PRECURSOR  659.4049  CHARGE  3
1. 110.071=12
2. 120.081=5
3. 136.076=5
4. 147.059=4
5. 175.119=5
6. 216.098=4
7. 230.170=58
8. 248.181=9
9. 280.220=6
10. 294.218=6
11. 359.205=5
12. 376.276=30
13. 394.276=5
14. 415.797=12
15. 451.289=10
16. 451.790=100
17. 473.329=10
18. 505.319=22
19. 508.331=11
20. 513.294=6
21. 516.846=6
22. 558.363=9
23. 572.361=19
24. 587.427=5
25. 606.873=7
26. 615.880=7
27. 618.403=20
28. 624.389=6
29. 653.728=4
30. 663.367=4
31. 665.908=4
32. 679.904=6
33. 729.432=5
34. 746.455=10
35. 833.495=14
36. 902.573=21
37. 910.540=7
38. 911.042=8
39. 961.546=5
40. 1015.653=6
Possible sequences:
* (tmt)-K(tmt)ISDIQSQLEK(tmt) (almost certain, 99%)
Modified residues: a TMT 6/10/11-plex tag on the N-terminus, a TMT 6/10/11-plex tag on K1 and a TMT 6/10/11-plex tag on K11 | Chemical formula: C79[13C]12H157N18[15N]3O26 | Precursor error: +0.3 ppm | Cleavages seen: 9 of 10 | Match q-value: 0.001 | Protein: ATP-dependent RNA helicase DDX18 (DDX18, Q9NVP1) | Protein's organism: Homo sapiens | Measured neutral mass: 1975.193 Da | Specificity: one end was not made by the enzyme
Matched peaks: 376.28 [y1]; 505.32 [y2]; 618.40 [y3]; 746.46 [y4]; 833.50 [y5]; 961.55 [y6]; 587.43 [b1]; 294.22 [b1++]; 394.28 [b3++]; 902.57 [b4]; 451.79 [b4++]; 1015.65 [b5]; 508.33 [b5++]; 572.36 [b6++]; 615.88 [b7++]; 679.90 [b8++]; 729.43 [y4-NH3]; 606.87 [b7-H2O++]; 653.73 [p-NH3+++]; 216.10 [int. QS]; 230.17 [tag ion]

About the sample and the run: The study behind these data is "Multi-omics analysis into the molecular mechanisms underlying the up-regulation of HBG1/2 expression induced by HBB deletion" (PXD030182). Sample organism: Homo sapiens. enzyme=trypsin. These are HCD spectra acquired on LTQ Orbitrap.